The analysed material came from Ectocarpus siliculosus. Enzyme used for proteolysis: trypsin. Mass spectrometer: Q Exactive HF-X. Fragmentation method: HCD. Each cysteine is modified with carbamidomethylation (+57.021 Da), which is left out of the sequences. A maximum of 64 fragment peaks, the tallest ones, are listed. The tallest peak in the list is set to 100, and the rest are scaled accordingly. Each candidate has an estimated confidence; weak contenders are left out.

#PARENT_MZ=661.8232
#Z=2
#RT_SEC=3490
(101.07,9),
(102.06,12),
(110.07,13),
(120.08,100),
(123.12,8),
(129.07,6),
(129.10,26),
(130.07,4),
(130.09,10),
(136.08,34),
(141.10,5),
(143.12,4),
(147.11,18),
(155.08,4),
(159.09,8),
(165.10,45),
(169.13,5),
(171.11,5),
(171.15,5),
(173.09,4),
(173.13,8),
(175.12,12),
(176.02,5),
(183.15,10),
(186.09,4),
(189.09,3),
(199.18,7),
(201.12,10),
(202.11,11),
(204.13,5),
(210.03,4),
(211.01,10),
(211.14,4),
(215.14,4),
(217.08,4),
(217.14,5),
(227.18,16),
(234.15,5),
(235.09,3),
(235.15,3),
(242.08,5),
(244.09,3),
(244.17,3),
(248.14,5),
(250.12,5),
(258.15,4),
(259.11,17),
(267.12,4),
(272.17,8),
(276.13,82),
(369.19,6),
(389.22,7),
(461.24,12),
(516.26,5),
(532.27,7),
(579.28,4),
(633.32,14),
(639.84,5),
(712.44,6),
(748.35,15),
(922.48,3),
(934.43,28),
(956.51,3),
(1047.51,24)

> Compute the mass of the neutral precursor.
Applying (m/z − 1.00728) × 2 yields 1321.632 Da.

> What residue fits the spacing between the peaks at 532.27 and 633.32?
The observed gap, 101.05, agrees with the residue mass of threonine (T), 101.05.

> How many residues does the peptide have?
Length: 11 residues.

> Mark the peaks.
imm. F = 120.08, b2 = 276.13, y8 = 934.43, y1-H2O = 129.10, y9 = 1047.51, y1 = 147.11, b2-NH3 = 259.11, y7 = 748.35, y6 = 633.32, y4 = 461.24, imm. E = 102.06, y1-NH3 = 130.09, imm. Q = 101.07, imm. W = 159.09, b3 = 389.22, y5 = 532.27, AG internal = 129.07, a2 = 248.14, DT internal = 217.08, TA internal = 173.09, TA-H2O internal = 155.08, GQ internal = 186.09, y10-H2O++ = 579.28, y2-H2O = 258.15, DT-CO internal = 189.09

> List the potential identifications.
{"FQIWDTAGQEK": 0.99}

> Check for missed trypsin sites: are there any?
It has none.

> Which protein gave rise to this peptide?
Rab22, RAB family GTPase (Rab22, D8LEW7), residues 64 to 74.

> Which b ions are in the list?
b2 and b3.

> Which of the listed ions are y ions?
y1, y4, y5, y6, y7, y8 and y9.